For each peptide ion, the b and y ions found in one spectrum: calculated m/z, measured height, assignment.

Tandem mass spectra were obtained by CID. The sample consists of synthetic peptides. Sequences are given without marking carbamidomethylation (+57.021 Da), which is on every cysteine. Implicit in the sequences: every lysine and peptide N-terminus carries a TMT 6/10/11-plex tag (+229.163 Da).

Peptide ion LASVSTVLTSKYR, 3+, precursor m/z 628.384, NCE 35
338.182	6	y2
343.254	28	b1
348.224	4	y3^2
391.740	6	y4^2
414.291	11	b2
442.264	11	y5^2
498.806	15	y6^2
501.323	15	b3
548.340	13	y7^2
598.864	11	y8^2
600.392	34	b4
642.380	13	y9^2
687.424	11	b5
691.914	17	y10^2
695.440	9	y3
735.430	38	y11^2
770.948	100	y12^2
773.484	34	b11^2
782.472	15	y4
788.472	21	b6
855.016	83	b12^2
883.520	32	y5
887.540	19	b7
996.604	25	y6
1000.624	9	b8
1095.672	6	y7
1101.672	6	b9
1188.704	2	b10
1196.720	4	y8
1283.752	6	y9

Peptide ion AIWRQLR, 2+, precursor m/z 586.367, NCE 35
175.119	23	y1
288.203	5	y2
301.207	41	b1
378.740	36	b4^2
379.725	9	y5^2
414.291	41	b2
416.262	36	y3
436.267	9	y6^2
442.769	18	b5^2
499.311	64	b6^2
572.363	36	y4
600.371	23	b3
756.472	27	b4
758.442	18	y5
871.526	9	y6
884.530	9	b5
997.614	100	b6

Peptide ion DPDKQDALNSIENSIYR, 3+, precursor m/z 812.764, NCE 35
338.182	1	y2
345.197	34	b1
451.266	1	y3
457.771	3	b4^2
521.800	5	b5^2
538.298	3	y4
557.277	37	b3
579.314	90	b6^2
614.832	17	b7^2
652.341	13	y5
671.374	20	b8^2
697.849	3	y12^2
728.396	18	b9^2
761.878	1	y13^2
771.912	7	b10^2
781.384	19	y6
828.454	2	b11^2
892.975	14	b12^2
894.468	8	y7
940.507	75	y14^2
949.997	5	b13^2
981.500	10	y8
993.513	8	b14^2
998.021	2	y15^2
1042.593	3	b5
1046.547	100	y16^2
1050.055	3	b15^2
1095.543	15	y9
1131.586	14	b16^2
1157.620	2	b6
1208.627	4	y10
1228.657	1	b7
1279.664	42	y11
1394.691	3	y12